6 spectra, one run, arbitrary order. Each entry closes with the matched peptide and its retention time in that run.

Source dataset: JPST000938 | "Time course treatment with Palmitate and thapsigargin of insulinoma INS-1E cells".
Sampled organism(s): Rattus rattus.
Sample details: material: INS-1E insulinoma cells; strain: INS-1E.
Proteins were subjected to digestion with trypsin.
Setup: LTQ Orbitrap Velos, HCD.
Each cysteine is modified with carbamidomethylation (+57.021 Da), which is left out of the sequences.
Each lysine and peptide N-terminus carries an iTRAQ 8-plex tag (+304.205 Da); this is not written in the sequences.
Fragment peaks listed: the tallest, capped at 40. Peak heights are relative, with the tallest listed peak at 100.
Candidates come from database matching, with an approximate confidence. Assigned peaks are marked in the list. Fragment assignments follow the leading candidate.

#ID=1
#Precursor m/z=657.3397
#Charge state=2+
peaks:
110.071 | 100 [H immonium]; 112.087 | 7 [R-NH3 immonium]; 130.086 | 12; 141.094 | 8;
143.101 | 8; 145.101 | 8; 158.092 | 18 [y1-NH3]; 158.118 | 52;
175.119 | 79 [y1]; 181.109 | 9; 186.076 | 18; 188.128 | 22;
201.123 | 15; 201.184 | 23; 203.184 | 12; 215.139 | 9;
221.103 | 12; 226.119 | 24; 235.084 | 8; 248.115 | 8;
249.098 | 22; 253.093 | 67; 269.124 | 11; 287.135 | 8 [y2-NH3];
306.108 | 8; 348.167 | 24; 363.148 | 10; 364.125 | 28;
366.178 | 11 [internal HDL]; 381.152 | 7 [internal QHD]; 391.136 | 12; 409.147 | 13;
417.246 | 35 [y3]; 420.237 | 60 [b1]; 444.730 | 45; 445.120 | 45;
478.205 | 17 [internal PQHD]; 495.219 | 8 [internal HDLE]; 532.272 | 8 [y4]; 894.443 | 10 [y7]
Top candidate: DPQHDLER, probability 99%
Eluted at 13.6 min

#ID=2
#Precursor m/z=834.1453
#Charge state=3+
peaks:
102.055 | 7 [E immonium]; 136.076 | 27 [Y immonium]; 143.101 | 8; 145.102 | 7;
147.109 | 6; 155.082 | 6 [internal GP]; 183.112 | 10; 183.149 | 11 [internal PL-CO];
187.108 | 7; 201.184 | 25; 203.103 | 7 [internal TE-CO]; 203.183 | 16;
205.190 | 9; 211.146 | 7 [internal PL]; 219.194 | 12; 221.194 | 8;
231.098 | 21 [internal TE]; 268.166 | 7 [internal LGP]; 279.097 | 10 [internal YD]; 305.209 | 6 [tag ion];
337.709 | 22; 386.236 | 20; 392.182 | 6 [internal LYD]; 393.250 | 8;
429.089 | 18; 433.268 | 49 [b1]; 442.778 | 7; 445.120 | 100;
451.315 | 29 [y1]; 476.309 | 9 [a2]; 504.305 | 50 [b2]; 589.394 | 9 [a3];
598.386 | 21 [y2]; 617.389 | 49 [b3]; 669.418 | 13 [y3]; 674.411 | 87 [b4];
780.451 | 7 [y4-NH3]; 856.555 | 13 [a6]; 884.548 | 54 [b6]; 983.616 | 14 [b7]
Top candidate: QALGPLVTELYDVQAFK, probability 99%
Eluted at 63.9 min

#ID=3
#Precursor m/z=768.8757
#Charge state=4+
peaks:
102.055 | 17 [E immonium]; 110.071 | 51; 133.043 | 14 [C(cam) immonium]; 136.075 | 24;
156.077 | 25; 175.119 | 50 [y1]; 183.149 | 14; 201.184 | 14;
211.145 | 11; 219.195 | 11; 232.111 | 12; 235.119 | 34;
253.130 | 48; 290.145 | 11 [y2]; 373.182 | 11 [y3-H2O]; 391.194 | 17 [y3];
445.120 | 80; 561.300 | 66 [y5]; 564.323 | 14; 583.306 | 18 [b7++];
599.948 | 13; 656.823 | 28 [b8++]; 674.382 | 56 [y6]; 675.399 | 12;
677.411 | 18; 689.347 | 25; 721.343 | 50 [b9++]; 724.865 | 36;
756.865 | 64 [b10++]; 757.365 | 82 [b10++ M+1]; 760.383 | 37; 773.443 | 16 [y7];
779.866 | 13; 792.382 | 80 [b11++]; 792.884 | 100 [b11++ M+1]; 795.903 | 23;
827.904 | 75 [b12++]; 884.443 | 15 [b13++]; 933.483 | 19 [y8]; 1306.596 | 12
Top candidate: FARPCTQM[Oxidation]EAAAIGGEECVLGLTDR, probability 99%
Eluted at 51.7 min

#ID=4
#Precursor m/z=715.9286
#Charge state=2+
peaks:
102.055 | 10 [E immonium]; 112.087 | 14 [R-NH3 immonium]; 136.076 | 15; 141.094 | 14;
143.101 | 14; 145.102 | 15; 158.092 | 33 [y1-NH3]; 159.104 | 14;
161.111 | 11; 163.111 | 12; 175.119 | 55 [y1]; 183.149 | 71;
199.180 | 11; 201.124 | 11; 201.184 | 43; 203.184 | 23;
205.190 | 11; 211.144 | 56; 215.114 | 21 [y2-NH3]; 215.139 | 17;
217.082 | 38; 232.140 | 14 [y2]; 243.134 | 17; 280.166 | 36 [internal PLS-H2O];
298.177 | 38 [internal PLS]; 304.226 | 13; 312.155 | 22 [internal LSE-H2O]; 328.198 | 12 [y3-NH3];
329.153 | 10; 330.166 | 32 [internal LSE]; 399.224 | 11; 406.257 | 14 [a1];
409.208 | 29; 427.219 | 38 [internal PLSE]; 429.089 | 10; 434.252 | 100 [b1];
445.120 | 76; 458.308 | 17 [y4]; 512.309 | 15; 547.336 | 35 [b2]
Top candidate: ELPLSELLGR, probability 99%
Eluted at 59.1 min

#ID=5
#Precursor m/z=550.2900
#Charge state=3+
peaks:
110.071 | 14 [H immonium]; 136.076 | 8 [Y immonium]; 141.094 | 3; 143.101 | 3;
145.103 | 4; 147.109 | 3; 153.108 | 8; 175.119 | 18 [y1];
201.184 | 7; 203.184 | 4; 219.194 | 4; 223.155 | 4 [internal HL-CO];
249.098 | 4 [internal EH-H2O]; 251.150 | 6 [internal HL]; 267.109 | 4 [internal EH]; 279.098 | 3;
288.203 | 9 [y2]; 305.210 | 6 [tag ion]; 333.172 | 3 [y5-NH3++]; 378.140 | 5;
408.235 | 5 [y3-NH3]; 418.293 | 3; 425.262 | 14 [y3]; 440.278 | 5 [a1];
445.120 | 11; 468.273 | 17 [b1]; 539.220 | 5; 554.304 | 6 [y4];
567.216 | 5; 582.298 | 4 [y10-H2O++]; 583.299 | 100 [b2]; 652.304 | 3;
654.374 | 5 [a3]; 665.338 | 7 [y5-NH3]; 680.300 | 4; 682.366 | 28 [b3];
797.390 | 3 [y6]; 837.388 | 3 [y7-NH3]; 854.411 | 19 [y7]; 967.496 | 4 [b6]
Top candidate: YDVIGDQEHLR, probability 99%
Eluted at 40.7 min

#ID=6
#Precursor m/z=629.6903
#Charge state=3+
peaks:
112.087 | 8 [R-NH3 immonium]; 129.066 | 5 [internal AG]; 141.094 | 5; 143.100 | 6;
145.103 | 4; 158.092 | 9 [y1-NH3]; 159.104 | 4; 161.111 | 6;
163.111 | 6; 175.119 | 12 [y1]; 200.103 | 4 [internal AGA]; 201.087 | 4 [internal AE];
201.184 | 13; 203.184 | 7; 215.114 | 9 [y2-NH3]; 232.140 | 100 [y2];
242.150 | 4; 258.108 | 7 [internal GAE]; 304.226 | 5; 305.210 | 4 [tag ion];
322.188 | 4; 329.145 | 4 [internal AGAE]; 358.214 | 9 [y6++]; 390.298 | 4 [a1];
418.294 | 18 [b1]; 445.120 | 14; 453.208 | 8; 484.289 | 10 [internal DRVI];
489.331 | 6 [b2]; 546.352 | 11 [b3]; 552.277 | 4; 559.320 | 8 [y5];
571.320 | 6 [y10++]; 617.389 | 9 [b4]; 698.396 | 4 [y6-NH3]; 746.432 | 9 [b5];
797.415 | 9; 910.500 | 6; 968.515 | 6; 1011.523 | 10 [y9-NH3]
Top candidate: LAGAELPTDRVIDGR, probability 99%
Eluted at 46.8 min